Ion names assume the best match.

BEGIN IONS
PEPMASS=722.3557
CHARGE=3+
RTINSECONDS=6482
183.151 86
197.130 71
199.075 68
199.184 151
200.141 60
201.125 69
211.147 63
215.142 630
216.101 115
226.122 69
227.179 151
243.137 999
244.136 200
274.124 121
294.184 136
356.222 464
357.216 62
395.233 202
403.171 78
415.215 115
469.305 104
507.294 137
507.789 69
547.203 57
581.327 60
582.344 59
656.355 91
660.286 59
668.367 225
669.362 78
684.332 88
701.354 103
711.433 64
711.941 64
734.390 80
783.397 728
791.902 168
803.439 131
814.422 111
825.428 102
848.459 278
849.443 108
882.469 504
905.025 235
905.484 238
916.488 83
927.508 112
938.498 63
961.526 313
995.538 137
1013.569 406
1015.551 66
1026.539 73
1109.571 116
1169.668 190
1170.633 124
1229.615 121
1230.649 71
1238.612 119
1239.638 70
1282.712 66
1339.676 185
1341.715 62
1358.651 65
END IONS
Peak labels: 415.215 is y3 +HMK, 656.355 is y5 +LQ, 803.439 is y6 +F, 1013.569 is y8 +PL, 507.294 is y8++, 1229.615 is y10 +SE, 1358.651 is y11 +E, 274.124 is b2 +IC[Carbamidomethyl], 403.171 is b3 +E, 660.286 is b5 +WA
Candidates:
- IC[Carbamidomethyl]EWAFESEPLFLQHMK: 90%
Modified residues: carbamidomethylation on C2 | Explained intensity: 13% | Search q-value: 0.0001 | Order not shown by the fragments: I1-C2, W4-A5, S8-E9, P10-L11, L13-Q14, H15-K17
Probable second peptide in the scan: LELLIDKTENLVDSSVTFK [z=3] - 243.137 is b2, 294.184 is y2, 356.222 is b3, 395.233 is y3, 469.305 is b4, 668.367 is y6, 783.397 is y7, 882.469 is y8, 1339.676 is y12

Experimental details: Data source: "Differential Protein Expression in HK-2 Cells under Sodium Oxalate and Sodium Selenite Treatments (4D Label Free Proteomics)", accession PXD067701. The sample comes from Homo sapiens. Sample conditions: strain: HK-2; material: cells; treatment: sodium oxalate. The protein sample was treated with trypsin for digestion. Instrument used: Q Exactive. Fragmentation used: HCD.